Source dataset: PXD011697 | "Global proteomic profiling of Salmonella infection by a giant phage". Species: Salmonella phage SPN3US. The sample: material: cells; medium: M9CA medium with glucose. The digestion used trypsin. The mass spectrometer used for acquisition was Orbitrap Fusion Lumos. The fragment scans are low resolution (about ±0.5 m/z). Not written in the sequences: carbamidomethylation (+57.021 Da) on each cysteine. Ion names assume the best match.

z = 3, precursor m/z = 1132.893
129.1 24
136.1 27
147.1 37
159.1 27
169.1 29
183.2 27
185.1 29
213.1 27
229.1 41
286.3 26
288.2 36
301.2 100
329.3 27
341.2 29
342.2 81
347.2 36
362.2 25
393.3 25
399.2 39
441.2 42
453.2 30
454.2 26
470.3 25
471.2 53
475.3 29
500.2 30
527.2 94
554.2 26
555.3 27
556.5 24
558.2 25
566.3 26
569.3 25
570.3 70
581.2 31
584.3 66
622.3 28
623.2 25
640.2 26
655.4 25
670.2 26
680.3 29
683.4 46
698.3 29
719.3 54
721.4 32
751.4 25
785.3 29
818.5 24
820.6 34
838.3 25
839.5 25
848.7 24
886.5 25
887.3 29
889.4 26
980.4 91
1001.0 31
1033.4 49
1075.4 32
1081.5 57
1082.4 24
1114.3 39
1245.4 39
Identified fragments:
147.1 → y1 +K
301.2 → y3 +PG
527.2 → y5 +PE
640.2 → y6 +L
980.4 → y9 +PDQ
1081.5 → y10 +T
229.1 → b2 +VE
342.2 → b3 +L
441.2 → b4 +V
570.3 → b5 +E
683.4 → b6 +I
785.3 → b14(2+)
129.1 → y1-H2O
622.3 → y6-H2O
655.4 → a6
751.4 → y13(2+) or y7-NH3
136.1 → immonium Y
159.1 → immonium W
1082.4 → y10 M+1
Peptide matches:
1. VELVEIPTNDETNDNIVAYWTPDQLPEPGK - 90%
Formula: C151H230N36O53
Share of listed intensity explained: 39%
Cleavages seen: 12 of 29
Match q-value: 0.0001
Residues the ladder does not order: V1-E2, P7-D14, N15-W20, P22-Q24, P26-E27, P28-G29